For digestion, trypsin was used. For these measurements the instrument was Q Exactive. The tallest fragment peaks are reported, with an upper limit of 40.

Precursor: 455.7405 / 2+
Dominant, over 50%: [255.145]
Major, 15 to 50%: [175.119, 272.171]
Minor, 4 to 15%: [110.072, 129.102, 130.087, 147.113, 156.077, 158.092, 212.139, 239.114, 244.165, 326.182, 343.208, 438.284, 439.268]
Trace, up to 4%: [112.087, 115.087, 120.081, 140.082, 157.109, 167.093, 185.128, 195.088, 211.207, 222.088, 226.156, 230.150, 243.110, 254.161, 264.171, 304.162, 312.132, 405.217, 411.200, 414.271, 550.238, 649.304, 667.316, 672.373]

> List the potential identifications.
THNQSVPK, very strong

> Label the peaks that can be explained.
147.113 -> y1+, 244.165 -> y2+, 672.373 -> y6+, 405.217 -> y7++, 239.114 -> b2+, 667.316 -> b6+, 129.102 -> y1-H2O+, 130.087 -> y1-NH3+, 226.156 -> y2-H2O+, 550.238 -> b5-H2O+, 649.304 -> b6-H2O+, 110.072 -> immonium H

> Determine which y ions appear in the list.
y1, y2, y6 and y7.